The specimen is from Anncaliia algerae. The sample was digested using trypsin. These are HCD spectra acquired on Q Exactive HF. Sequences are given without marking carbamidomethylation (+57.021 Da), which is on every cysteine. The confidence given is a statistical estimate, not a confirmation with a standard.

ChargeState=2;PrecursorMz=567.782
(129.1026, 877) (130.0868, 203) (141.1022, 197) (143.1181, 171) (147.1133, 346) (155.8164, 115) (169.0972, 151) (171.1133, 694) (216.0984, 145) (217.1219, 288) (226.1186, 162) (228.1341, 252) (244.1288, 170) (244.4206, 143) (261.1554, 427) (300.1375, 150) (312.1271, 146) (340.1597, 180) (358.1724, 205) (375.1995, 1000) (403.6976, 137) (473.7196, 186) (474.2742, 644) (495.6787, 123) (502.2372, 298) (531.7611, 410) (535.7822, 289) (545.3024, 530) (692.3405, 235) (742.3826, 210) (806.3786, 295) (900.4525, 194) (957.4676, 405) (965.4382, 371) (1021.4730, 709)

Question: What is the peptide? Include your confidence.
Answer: IGGTNM[Oxidation]AVNNK
Certainty: firm, 99%
Other possibilities: n/a

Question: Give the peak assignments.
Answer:
  129.1026 y1-H2O
  130.0868 y1-NH3
  143.1181 a2
  147.1133 y1
  171.1133 b2
  216.0984 TN internal
  228.1341 b3
  244.1288 y2-NH3
  261.1554 y2
  358.1724 y3-NH3
  375.1995 y3
  403.6976 y7^2
  473.7196 y9-H2O^2
  474.2742 y4
  502.2372 y10-H2O^2
  535.7822 parent-CH4SO^2
  545.3024 y5
  692.3405 y6
  742.3826 y7-CH4SO
  806.3786 y7
  900.4525 y9-CH4SO
  1021.4730 y10

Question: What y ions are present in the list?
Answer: y1, y2, y3, y4, y5, y6, y7 and y10.

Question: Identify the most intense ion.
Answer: The ion at m/z 375.1995 is y3, corresponding to the last 3 residues (NNK), charge 1+.